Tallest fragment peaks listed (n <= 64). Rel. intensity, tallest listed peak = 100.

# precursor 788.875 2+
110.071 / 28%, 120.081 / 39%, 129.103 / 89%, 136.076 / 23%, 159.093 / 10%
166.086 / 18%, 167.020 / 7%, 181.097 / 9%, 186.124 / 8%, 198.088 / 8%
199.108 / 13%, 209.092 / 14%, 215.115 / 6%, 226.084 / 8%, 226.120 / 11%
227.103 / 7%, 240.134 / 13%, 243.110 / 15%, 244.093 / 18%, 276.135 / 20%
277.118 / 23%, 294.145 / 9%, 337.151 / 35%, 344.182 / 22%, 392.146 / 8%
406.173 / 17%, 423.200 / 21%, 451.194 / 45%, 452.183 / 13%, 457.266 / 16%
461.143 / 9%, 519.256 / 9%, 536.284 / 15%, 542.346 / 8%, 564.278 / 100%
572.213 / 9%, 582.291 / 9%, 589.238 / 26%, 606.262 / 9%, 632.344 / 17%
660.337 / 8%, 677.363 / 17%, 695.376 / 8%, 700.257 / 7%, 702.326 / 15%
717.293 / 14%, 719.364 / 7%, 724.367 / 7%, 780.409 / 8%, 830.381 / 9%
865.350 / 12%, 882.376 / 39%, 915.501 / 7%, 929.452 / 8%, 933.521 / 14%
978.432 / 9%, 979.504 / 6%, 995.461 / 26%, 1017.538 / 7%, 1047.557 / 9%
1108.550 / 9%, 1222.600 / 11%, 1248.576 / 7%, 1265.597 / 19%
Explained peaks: 166.086 (y1), 294.145 (y2), 882.376 (y7), 995.461 (y8), 1108.550 (y9), 1222.600 (y10), 724.367 (y12²⁺), 227.103 (b2), 582.291 (b5), 695.376 (b6), 276.135 (y2-H2O), 277.118 (y2-NH3), 392.146 (y3-NH3), 865.350 (y7-NH3), 978.432 (y8-NH3), 209.092 (b2-H2O), 337.151 (b3-H2O), 451.194 (b4-H2O), 452.183 (b4-NH3), 564.278 (b5-H2O), 677.363 (b6-H2O), 933.521 (b8-H2O), 1047.557 (b9-H2O), 1265.597 (b11-H2O), 199.108 (a2), 215.115 (int QN-CO), 226.120 (int PQ), 243.110 (int QN), 244.093 (int DQ), 461.143 (int QNCD), 120.081 (imm(F))
Candidates:
1. EPQNLIKQNCDQF - almost certain
Modifications: none; Molecular formula: C67H105N19O23S; Monoisotopic mass: 1575.7351 Da; Intensity explained: 56%; Bonds covered: 8 of 12; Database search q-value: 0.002; From protein: Albumin (ALB, P02769); Location: 406-418; Taxon: Bos taurus; Observed mass: 1575.735 Da; Stretches of unproven order: K7-D11

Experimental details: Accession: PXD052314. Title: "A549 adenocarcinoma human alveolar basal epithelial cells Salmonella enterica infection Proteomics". Organisms in this study: Escherichia coli and Homo sapiens. The study asks whether proteasome-derived peptides act as antimicrobial defense peptides and how proteasome composition changes during bacterial infection. A549 lung epithelial cells were infected with Salmonella enterica for 1 or 4 hours in triplicate and analysed by whole-cell shotgun proteomics, peptidomics of proteasome-derived peptides (MAPP) and proteasome pull-down proteomics. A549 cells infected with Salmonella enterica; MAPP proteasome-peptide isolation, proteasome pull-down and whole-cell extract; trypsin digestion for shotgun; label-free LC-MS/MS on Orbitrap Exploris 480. Sample details: strain: A549; material: cells. The peptides were analyzed without enzymatic digestion. Instrument: Orbitrap Exploris 480 (fragmentation by HCD).